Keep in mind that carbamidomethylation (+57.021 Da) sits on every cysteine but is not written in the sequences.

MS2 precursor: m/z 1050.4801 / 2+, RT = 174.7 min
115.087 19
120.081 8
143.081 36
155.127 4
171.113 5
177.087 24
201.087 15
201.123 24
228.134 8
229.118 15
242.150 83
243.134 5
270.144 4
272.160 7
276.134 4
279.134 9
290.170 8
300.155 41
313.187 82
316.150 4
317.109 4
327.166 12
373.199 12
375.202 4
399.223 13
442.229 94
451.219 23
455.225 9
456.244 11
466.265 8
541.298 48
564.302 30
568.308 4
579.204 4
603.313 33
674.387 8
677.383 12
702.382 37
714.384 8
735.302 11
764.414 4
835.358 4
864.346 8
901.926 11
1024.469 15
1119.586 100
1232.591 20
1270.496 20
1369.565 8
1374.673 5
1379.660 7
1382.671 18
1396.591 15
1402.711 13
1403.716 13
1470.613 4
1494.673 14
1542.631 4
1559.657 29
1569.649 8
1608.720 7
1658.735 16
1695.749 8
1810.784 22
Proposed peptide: [+43.0058]-VVAEVYDQERFDNSDLSA
ID confidence: 0.99
Next best: nothing close
Mods: carbamylation on the N-terminus | Precursor mass error: +0.6 ppm | Intensity explained: 59% | Taxon: Homo sapiens | Observed mass: 2098.946 Da
Peak assignments: a1 = 115.087; imm. F = 120.081; b1 = 143.081; internal VA = 171.113; y2 = 177.087; internal AE = 201.087; internal LS = 201.123; internal EV = 229.118; b2 = 242.150; y3-18 = 272.160; y3 = 290.170; internal VAE = 300.155; b3 = 313.187; internal SDL = 316.150; internal DNS = 317.109; internal VAEV = 399.223; b4 = 442.229; b5 = 541.298; y9 = 1024.469; b10 = 1232.591; b11 = 1379.660; y12 = 1396.591; b12 = 1494.673; y13-17 = 1542.631; y13 = 1559.657; b13 = 1608.720; y14 = 1658.735; b14 = 1695.749; b15 = 1810.784

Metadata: Species: Homo sapiens. The sample: material: cells; strain: 143B.TK- and its rho0 derivative (mixed); method: SILAC labelling, Q Exactive; silac mix: rho0 cells versus parental 143B.TK- cells. Dissociation method: HCD.